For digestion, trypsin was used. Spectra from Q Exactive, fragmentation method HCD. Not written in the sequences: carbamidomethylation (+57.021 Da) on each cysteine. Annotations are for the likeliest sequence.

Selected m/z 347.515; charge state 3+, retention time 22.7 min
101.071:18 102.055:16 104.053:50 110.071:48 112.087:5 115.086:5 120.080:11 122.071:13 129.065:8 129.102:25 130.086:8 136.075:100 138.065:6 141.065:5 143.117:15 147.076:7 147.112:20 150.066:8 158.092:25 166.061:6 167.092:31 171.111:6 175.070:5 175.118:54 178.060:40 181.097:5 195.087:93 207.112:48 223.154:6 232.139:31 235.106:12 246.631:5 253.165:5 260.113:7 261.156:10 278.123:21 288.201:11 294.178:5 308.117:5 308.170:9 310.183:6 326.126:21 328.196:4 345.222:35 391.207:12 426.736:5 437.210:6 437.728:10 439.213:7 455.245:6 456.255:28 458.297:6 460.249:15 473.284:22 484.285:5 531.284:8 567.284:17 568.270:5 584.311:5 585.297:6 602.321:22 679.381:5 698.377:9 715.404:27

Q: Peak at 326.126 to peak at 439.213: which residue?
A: Delta = 113.087; match: leucine or isoleucine (L/I) (residue mass 113.084).

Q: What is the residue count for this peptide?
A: 9 residues in total.

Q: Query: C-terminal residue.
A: Arginine, symbol R.

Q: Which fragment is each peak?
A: 175.118 y1, 288.201 y2, 345.222 y3, 473.284 y4, 602.321 y5, 715.404 y6, 426.736 y7 2+, 455.245 y8 2+, 326.126 b3, 439.213 b4, 158.092 y1-NH3, 328.196 y3-NH3, 456.255 y4-NH3, 584.311 y5-H2O, 585.297 y5-NH3, 698.377 y6-NH3, 308.117 b3-H2O, 308.170 GHI internal, 437.210 GHIE internal, 101.071 Q immonium, 102.055 E immonium, 104.053 M immonium, 110.071 H immonium, 112.087 R-NH3 immonium

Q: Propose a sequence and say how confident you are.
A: MGHIEQGIR
Assignment confidence: 99%

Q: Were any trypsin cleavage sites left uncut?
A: Zero missed sites.

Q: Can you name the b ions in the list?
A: b3 and b4.

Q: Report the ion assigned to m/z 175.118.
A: Assignment for m/z 175.118: y1, i.e. the last residue (R), charge 1+.